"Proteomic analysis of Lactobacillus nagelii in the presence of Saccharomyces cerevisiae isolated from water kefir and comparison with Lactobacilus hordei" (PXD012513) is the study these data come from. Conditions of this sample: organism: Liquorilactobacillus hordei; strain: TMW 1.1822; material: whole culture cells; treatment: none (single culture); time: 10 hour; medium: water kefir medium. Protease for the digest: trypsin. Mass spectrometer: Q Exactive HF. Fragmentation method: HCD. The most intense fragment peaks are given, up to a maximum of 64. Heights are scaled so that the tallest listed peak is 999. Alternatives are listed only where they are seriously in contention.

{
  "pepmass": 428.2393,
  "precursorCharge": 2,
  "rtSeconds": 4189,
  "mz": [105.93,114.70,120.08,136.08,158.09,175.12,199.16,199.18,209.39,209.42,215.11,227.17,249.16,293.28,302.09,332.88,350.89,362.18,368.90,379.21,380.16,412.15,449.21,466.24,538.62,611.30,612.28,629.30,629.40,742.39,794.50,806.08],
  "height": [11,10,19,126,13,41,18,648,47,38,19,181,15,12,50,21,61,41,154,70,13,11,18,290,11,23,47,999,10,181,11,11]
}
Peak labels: 120.08 -> immonium F, 136.08 -> immonium Y, 158.09 -> y1-NH3, 175.12 -> y1, 199.18 -> a2, 215.11 -> y2-NH3, 227.17 -> b2, 362.18 -> y3-NH3, 379.21 -> y3, 449.21 -> y4-NH3, 466.24 -> y4, 611.30 -> y5-H2O, 612.28 -> y5-NH3, 629.30 -> y5, 742.39 -> y6
Match: LLYSFGR
Conf.: 0.99
Molecular formula: C41H62N10O10
Theoretical neutral mass: 854.4650 Da
Share of listed intensity explained: 84%
Neutral mass: 854.464 Da